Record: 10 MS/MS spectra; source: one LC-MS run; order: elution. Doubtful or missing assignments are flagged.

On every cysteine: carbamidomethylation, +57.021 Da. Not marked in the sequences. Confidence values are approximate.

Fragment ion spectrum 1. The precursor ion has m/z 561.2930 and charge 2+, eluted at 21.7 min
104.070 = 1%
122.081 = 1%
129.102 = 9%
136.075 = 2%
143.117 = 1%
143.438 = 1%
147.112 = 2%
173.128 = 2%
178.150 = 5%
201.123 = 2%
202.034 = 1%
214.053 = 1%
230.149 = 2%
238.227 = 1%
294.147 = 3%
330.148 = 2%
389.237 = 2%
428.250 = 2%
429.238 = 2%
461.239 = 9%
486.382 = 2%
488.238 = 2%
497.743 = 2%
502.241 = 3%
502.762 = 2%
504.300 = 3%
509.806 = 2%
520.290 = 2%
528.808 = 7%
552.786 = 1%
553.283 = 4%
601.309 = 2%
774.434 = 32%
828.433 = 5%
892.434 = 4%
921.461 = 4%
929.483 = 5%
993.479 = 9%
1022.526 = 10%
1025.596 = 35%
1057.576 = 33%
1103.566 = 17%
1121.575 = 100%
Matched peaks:
y1 +K 147.112
y2 +M[+15.9949] 294.147
y4 +AH 502.241
y5 +V 601.309
y7 +YQ 892.434
y8 +T 993.479
b2 +KT 230.149
b7 828.433
b8++ +M[+15.9949] 488.238
y1-H2O 129.102
y8-CH4SO 929.483
parent 1121.575
Imm-Y 136.075
Possible sequences:
1. KTYQVAHM[+15.9949]K (0.90)
PTMs: oxidation on M8
Backbone bonds with an ion: 6 of 8
Neutral mass: 1120.571 Da
Residues the ladder does not order: Y3-Q4, A6-H7

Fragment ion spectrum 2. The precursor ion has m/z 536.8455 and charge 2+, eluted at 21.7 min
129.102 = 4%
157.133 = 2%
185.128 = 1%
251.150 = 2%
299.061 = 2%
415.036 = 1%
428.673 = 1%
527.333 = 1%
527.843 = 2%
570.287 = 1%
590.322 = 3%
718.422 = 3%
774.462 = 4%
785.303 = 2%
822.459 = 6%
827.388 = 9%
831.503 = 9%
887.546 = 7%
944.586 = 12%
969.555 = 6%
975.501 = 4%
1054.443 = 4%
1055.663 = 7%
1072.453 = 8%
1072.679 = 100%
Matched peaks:
y5 590.322
y6 +K 718.422
y7 +L 831.503
y8 +L 944.586
y1-H2O 129.102
parent-H2O++ 527.843
parent 1072.679
Possible sequences:
1. KLLKASREK (0.55)
2. KLLKTRVQS (0.35)
More than one sequence is compatible with the scan.
Neutral mass: 1071.676 Da

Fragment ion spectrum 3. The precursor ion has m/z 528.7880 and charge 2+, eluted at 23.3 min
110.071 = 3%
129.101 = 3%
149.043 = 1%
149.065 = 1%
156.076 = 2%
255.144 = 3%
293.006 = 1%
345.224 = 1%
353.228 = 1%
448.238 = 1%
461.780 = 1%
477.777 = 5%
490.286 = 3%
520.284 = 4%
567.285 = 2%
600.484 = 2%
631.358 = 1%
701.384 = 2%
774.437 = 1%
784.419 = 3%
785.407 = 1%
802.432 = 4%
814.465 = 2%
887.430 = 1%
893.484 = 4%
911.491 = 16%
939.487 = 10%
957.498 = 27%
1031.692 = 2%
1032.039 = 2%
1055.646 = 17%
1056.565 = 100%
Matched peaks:
y2 +HV 255.144
y5 +PNT 567.285
y8 +PRH 957.498
b3 +VPR 353.228
b4 +H 490.286
b6 +PN 701.384
b7 +T 802.432
b8 +H 939.487
b7-H2O 784.419
b7-NH3 785.407
a7 774.437
a8 911.491
parent 1056.565
Imm-H 110.071
Possible sequences:
1. VPRHPNTHV (0.99)
PTMs: none
Backbone bonds with an ion: 6 of 8
Neutral mass: 1055.561 Da
Residues the ladder does not order: P2-R3, P5-N6

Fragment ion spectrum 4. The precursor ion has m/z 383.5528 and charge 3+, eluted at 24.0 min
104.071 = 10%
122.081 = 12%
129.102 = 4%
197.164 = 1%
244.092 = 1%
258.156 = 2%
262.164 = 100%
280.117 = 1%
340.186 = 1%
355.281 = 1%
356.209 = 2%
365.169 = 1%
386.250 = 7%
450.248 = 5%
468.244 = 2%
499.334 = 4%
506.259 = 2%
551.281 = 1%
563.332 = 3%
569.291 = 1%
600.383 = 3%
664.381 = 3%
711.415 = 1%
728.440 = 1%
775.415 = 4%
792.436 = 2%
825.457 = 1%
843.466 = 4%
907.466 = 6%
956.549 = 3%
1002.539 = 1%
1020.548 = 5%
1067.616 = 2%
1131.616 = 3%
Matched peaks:
y3 +M[+15.9949]RK 450.248
y4 +I 563.332
y5 +T 664.381
y6 +Q 792.436
y7 +D 907.466
y8 +L 1020.548
b8 1002.539
y1-H2O 129.102
y3-CH4SO 386.250
y4-CH4SO 499.334
y5-CH4SO 600.383
y6-CH4SO 728.440
y6-NH3 775.415
y7-CH4SO 843.466
y8-CH4SO 956.549
b3-NH3 340.186
b4-NH3 468.244
b5-NH3 569.291
Possible sequences:
1. KLDQTIM[+15.9949]RK (0.99)
PTMs: oxidation on M7
Backbone bonds with an ion: 7 of 8
Neutral mass: 1147.637 Da
Residues the ladder does not order: M7-R8

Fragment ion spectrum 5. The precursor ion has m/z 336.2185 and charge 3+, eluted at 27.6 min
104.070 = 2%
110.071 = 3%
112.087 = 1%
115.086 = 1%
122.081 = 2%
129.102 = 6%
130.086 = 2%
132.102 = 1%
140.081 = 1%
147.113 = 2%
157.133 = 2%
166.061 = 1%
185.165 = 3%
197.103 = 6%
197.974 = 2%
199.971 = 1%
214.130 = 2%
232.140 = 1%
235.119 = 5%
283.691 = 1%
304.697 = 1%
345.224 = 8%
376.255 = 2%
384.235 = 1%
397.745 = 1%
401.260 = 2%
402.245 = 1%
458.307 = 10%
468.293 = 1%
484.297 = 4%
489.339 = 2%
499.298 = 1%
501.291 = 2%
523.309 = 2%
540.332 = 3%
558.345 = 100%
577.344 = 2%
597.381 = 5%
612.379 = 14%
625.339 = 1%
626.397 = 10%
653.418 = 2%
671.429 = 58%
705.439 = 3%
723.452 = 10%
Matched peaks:
y1 +K 147.113
y3 +TK 376.255
y4 +L 489.339
y5 +H 626.397
y6 +P 723.452
y7++ +A 397.745
y1-H2O 129.102
y1-NH3 130.086
y5-H2O++ 304.697
y6-H2O 705.439
a2 185.165
Imm-H 110.071
Possible sequences:
1. VLAPHLTKK (0.90)
PTMs: none
Backbone bonds with an ion: 6 of 8
Neutral mass: 1005.634 Da
Residues the ladder does not order: V1-L2, T7-K8

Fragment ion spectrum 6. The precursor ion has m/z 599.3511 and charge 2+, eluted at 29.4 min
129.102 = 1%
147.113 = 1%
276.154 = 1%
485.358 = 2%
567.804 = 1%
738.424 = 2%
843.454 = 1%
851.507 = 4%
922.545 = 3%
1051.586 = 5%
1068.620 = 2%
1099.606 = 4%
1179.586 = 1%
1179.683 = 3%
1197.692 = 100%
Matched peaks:
y1 +K 147.113
y2 +E 276.154
y8 843.454
b7 738.424
b8 +L 851.507
b9 +A 922.545
b10 +E 1051.586
y1-H2O 129.102
parent 1197.692
Possible sequences:
1. VVRPTGQLAEK (0.90)
PTMs: none
Backbone bonds with an ion: 5 of 10
Neutral mass: 1196.688 Da
Residues the ladder does not order: V1-R3, P4-Q7

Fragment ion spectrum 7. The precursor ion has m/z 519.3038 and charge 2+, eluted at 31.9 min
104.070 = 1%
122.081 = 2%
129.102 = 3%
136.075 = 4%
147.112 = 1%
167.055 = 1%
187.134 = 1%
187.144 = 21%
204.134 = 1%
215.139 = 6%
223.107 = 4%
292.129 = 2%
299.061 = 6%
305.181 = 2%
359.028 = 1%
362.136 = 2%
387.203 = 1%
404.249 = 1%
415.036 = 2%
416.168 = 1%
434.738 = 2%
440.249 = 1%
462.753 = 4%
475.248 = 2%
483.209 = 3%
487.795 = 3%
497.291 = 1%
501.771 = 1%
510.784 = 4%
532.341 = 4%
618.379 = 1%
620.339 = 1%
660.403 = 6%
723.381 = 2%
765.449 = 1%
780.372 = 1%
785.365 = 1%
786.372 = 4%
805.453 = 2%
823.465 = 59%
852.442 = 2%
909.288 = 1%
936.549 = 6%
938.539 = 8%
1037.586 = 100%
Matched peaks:
y1 +K 147.112
y2 +G 204.134
y3 +T 305.181
y4 +V 404.249
y5 +K 532.341
y6 +Q 660.403
y7 +Y 823.465
y8 +I 936.549
b2 +TI 215.139
y1-H2O 129.102
y7-H2O 805.453
a2 187.144
parent-NH3++ 510.784
internal YQ 292.129
Imm-Y 136.075
Possible sequences:
1. TIYQKVTGK (0.99)
PTMs: none
Backbone bonds with an ion: 8 of 8
Neutral mass: 1036.593 Da
Residues the ladder does not order: none

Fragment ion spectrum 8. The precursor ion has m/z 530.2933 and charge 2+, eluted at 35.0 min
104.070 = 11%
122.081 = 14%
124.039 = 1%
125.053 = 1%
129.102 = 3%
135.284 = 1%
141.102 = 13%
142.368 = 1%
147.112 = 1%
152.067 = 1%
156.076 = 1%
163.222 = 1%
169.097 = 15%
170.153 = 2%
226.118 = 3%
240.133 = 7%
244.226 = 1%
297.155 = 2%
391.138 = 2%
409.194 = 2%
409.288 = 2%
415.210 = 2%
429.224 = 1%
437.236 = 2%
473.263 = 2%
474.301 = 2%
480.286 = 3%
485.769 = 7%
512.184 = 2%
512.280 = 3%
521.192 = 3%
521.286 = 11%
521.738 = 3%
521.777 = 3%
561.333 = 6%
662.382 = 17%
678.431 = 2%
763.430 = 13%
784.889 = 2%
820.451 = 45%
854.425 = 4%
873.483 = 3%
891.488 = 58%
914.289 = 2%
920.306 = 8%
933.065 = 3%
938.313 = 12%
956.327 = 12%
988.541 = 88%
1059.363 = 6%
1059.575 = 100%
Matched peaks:
y4 474.301
y5 +S 561.333
y6 +T 662.382
y7 +T 763.430
y8 +G 820.451
y9 +A 891.488
y10 +P 988.541
b2 +AP 169.097
b3 +A 240.133
b4 +G 297.155
b9++ 415.210
y9-H2O 873.483
y10-H2O++ 485.769
a2 141.102
parent-H2O++ 521.286
parent-NH3++ 521.777
parent 1059.575
internal PAG 226.118
Possible sequences:
1. APAGTTSSRVL (0.99)
PTMs: none
Backbone bonds with an ion: 8 of 10
Neutral mass: 1058.572 Da
Residues the ladder does not order: S8-R9, V10-L11

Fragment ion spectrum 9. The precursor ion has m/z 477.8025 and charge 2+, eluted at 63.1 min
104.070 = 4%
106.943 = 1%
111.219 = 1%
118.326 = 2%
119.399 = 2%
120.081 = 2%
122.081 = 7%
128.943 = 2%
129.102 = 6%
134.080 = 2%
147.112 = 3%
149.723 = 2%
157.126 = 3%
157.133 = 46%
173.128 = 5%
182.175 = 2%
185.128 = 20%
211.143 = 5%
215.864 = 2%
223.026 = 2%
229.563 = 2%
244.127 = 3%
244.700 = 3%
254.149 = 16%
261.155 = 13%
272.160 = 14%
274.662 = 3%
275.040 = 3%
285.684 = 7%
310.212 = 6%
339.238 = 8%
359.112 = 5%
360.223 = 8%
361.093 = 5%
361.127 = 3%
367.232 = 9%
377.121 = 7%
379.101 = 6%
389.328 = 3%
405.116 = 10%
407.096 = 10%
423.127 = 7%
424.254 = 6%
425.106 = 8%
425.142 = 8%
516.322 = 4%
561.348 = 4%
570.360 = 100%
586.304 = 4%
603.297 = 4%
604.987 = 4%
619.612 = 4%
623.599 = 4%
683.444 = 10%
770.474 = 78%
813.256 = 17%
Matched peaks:
y1 +K 147.112
y2 +N 261.155
y3 +V 360.223
y5 +PL 570.360
y5++ 285.684
y6 +I 683.444
y7 +S 770.474
b2 +AL 185.128
b3 +S 272.160
y1-H2O 129.102
y2-NH3 244.127
b3-H2O 254.149
b4-H2O 367.232
a2 157.133
internal IP 211.143
internal PLV 310.212
internal PLVN 424.254
Possible sequences:
1. ALSIPLVNK (0.99)
PTMs: none
Backbone bonds with an ion: 6 of 8
Neutral mass: 953.590 Da
Residues the ladder does not order: A1-L2, P5-L6

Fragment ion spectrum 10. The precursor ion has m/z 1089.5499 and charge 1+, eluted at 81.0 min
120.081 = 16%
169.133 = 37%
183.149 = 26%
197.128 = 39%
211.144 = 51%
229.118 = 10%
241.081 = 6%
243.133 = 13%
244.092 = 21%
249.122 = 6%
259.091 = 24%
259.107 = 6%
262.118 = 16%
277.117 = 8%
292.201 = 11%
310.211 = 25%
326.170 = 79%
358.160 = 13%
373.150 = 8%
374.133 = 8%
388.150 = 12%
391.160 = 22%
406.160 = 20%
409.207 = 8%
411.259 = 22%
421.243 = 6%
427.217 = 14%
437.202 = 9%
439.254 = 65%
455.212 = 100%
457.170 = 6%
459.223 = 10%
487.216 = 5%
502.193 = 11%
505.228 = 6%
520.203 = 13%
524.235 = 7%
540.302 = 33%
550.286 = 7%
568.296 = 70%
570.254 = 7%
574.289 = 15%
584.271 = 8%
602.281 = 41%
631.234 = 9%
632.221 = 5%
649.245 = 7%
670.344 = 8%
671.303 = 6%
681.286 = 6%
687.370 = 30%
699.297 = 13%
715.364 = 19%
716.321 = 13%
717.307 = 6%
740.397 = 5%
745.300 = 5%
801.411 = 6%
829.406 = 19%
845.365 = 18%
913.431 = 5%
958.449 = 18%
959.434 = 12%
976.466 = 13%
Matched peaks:
y8 976.466
b2 +LP 211.144
b3 +V 310.211
b4 +E 439.254
b5 +E 568.296
b6 +F 715.364
b7 +N 829.406
b8 +E 958.449
y2-H2O 243.133
y4-NH3 505.228
y8-NH3 959.434
b4-H2O 421.243
b5-H2O 550.286
a2 183.149
a4 411.259
a5 540.302
a6 687.370
a7 801.411
internal PVE 326.170
internal VEE 358.160
internal EFN-H2O 373.150
internal EEF-H2O 388.150
internal EFN 391.160
internal EEF 406.160
internal PVEE 455.212
internal EEFN 520.203
internal PVEEF 602.281
internal PVEEFN 716.321
Imm-F 120.081
Possible sequences:
1. LPVEEFNEL (0.99)
PTMs: none
Backbone bonds with an ion: 8 of 8
Neutral mass: 1088.543 Da
Residues the ladder does not order: none

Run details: The sample material stems from Homo sapiens. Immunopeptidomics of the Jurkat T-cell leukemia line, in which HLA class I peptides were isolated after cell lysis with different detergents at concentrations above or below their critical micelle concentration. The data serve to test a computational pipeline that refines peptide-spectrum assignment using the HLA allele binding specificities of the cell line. Recorded for this sample: strain: Jurkat; material: cells; health: T-cell acute lymphoblastic leukemia; treatment: lysis with sodium deoxycholate; dose: 0.25% (w/v); extract: HLA class I immunoprecipitation (W6/32); fraction: pooled odd fractions. A protease was not used on the sample before the peptides were measured. The measurements were made on Orbitrap Fusion Lumos.